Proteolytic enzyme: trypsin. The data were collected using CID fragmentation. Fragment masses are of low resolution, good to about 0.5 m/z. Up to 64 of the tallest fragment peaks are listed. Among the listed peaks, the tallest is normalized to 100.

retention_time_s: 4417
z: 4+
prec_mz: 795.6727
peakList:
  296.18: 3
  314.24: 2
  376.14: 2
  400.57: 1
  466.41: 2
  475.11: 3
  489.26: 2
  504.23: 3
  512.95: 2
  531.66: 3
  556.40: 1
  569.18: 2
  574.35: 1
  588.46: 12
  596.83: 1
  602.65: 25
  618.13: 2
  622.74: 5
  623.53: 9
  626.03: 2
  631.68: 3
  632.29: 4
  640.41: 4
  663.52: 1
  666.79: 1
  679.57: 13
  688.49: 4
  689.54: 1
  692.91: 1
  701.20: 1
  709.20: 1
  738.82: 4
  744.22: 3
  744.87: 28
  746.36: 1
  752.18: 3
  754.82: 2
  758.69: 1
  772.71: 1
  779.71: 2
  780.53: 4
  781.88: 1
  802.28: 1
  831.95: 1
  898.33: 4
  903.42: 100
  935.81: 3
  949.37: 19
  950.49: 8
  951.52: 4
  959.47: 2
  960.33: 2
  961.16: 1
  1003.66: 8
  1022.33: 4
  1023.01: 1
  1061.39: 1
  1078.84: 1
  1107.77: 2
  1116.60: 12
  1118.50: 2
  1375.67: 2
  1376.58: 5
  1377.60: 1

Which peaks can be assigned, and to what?
489.26 y2 +IK(+229.16) | 512.95 y7^2+ | 903.42 y14^2+ | 602.65 y14^3+ | 959.47 y15^2+ +L | 1116.60 y18^2+ +PES | 744.87 y18^3+ | 949.37 b7 | 588.46 b9^2+ +PE | 1022.33 b17^2+ | 679.57 b11-H2O^2+ | 950.49 b7 M+1

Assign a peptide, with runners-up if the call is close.
1. (+229.16)-AVASEDM(+15.99)PESLPEAEQLLQQHAAIK(+229.16) (99%)

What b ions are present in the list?
b7, b9 and b17.

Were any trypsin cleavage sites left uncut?
Zero.